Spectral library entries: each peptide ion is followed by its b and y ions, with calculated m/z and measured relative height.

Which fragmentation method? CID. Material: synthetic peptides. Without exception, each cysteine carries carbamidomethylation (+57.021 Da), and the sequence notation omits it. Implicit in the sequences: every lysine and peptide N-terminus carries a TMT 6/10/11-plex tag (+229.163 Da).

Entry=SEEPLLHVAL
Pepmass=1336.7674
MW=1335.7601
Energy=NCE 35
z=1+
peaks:
446.245   400 = b2
575.287   1899 = b3
672.340   600 = b4
762.487   1100 = y7
785.424   3201 = b5
891.530   200 = y8
898.508   6699 = b6
1020.572   200 = y9
1035.567   9800 = b7
1134.636   10000 = b8
1205.673   5698 = b9

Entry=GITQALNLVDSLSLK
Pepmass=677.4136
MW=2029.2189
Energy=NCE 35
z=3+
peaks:
376.276   10000 = y1
489.360   4299 = y2
495.805   200 = y7++
501.323   100 = b3
552.347   200 = y8++
576.392   5898 = y3
609.369   300 = y9++
629.382   500 = b4
665.911   1600 = y10++
689.476   500 = y4
700.419   300 = b5
701.429   300 = y11++
776.508   400 = y5
813.503   700 = b6
815.982   100 = y13++
891.535   800 = y6
927.546   500 = b7
990.603   200 = y7
1040.630   400 = b8
1139.699   300 = b9
1254.725   200 = b10
1401.851   100 = y11

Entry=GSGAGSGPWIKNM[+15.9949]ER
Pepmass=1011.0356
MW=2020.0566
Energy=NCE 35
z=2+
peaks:
374.224   1666 = b2
431.245   2500 = b3
451.197   833 = y3
502.282   5835 = b4
559.304   4167 = b5
565.240   2500 = y4
646.336   8335 = b6
688.371   833 = y9++
703.357   6665 = b7
728.919   3333 = b11++
760.398   1666 = y11++
785.941   2500 = b12++
795.917   1666 = y12++
824.427   1666 = y13++
859.458   2500 = b13++
867.943   3333 = y14++
922.498   7500 = y5
923.980   8335 = b14++
986.489   6665 = b9
1035.582   2500 = y6
1099.573   10000 = b10
1318.714   4167 = y8
1375.735   5000 = y9
1456.831   9165 = b11
1462.767   1666 = y10
1519.789   4167 = y11
1570.874   3333 = b12
1590.826   833 = y12
1647.847   1666 = y13
1717.910   833 = b13
1734.880   833 = y14
1846.952   8335 = b14